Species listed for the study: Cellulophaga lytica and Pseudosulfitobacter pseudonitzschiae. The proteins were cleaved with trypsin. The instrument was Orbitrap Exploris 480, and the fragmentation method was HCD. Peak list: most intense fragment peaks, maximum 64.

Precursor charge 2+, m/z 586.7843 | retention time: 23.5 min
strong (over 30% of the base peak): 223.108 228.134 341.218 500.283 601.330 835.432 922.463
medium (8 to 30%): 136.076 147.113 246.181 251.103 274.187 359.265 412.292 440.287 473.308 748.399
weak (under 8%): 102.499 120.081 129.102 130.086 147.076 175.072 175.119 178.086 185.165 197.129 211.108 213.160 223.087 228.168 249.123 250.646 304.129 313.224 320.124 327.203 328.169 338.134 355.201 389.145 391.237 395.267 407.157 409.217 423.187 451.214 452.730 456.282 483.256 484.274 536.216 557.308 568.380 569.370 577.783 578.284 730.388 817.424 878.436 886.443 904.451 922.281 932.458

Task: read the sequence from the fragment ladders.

A neutral mass of 1171.554 Da follows from the precursor at m/z 586.7843 with charge 2+.

Beginning at water plus a proton (19.018), read the y ions from the C-terminus:
y1 175.119: +156.101 = R
y2 274.187: +99.068 = V
y4 500.283: +226.096 = a gap (could be E + P, in either order)
y5 601.330: +101.047 = T
y6 748.399: +147.069 = F
y7 835.432: +87.033 = S
y8 922.463: +87.031 = S
From: last y ion; to: whole peptide (MH+); difference: 250.10 = a gap (could be S + Y, in either order)

Reading from the N-terminal end, the b series starts at a proton (1.007):
b2 251.103: +250.096 = a gap (could be C + F, or S + Y, in either order)
b3 338.134: +87.031 = S

These steps get as far as [gap 250.096]SSFT[gap 226.096]VR, leaving the gaps open.

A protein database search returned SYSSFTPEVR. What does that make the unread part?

SY accounts for the 250.096 gap (calc. 250.095).
PE accounts for the 226.096 gap (calc. 226.095).
Peptide mass: 1171.551 Da (calculated).

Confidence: 0.99
Marked peaks: imm. F = 120.081; imm. Y = 136.076; internal-SS-28 = 147.076; internal-SS = 175.072; y1 = 175.119; a2 = 223.108; internal-FT = 249.123; b2 = 251.103; y2 = 274.187; b3-18 = 320.124; b3 = 338.134; b4-18 = 407.157; y7-18^2+ = 409.217; internal-SSFT = 423.187; y8-18^2+ = 452.730; y4-17 = 483.256; y4 = 500.283; precursor-18^2+ = 577.783; precursor-18^2+ M+1 = 578.284; y5 = 601.330; y6-18 = 730.388; y6 = 748.399; y7-18 = 817.424; y7 = 835.432; y8-18 = 904.451; y8 = 922.463